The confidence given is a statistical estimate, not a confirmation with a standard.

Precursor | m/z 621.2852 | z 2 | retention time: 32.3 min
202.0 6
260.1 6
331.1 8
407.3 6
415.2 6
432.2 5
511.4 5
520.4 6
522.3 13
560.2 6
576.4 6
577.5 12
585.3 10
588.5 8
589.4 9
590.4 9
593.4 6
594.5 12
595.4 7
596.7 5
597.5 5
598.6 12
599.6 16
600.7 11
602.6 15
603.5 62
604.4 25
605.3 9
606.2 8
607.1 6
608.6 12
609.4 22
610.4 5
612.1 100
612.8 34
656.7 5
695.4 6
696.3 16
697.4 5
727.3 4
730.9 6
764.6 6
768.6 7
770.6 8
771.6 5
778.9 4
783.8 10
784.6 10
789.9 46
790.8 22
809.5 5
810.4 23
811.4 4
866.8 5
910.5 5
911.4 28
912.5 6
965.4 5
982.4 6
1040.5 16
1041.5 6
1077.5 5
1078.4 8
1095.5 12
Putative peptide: SNETNSSN(+0.98)FIK
Confidence: 90%
Other candidates: SNETN(+0.98)SSNFIK [5%]
These differ only in where the modification sits.
Modifications: deamidation on N8 | Precursor mass error: -1.1 ppm | Explained intensity: 40% | Bond coverage: 9 of 10 | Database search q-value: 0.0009 | Source protein: Glutamine--tRNA ligase (glnS, Q188C8) | Observed mass: 1240.556 Da | Order not shown by the fragments: S1-N2
Ion assignments under the best match: 202.0: b2, 260.1: y2, 331.1: b3, 407.3: y3, 415.2: b4-17, 432.2: b4, 522.3: y4, 609.4: y5, 610.4: y5 isotope, 612.1: prec-18^2+, 696.3: y6, 697.4: y6 isotope, 810.4: y7, 811.4: y7 isotope, 911.4: y8, 912.5: y8 isotope, 965.4: b9-17, 982.4: b9, 1040.5: y9, 1041.5: y9 isotope, 1077.5: b10-18, 1078.4: b10-17, 1095.5: b10

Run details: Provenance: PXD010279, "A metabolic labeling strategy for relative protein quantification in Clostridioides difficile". This sample is of Clostridioides difficile 630 origin. Sample conditions: strain: 630Δerm; material: cells; extract: cytosolic protein fraction; medium: brain heart infusion (BHI) complex medium; time: early stationary phase; internal standard: 15N-labelled cells grown on 15N-CDCM. Digestion was done with trypsin. MS/MS on LTQ Orbitrap Velos, fragmentation by CID. Fragment tolerance: 0.5 m/z.